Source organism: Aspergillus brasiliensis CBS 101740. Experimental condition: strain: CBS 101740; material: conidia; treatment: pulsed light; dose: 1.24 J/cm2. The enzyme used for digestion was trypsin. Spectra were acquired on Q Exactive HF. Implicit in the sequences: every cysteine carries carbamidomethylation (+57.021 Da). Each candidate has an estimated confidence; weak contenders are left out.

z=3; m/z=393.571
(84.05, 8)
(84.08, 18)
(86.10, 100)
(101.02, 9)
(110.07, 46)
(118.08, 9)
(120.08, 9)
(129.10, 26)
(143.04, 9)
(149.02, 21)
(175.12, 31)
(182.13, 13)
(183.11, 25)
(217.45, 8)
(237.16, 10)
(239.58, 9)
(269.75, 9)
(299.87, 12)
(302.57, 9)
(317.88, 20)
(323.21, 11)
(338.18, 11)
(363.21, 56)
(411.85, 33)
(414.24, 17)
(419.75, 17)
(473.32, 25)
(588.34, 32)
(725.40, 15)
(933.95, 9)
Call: QVIIHDGKIR (99%)
Mods: none | Calculated mass: 1177.6931 Da | Bond coverage: 5 of 9 | Protein match: Oxidoreductase molybdopterin-binding domain-containing protein (ASPBRDRAFT_173972, A0A1L9UNY7) | Location: 415-424 | Neutral mass: 1177.691 Da
Identified fragments: 86.10 [immonium L/I], 363.21 [y6++], 110.07 [immonium H], 588.34 [y5], 175.12 [y1], 473.32 [y4], 84.08 [immonium K-NH3], 419.75 [y7++], 725.40 [y6], 323.21 [b3-H2O], 237.16 [y4++], 84.05 [immonium Q-NH3]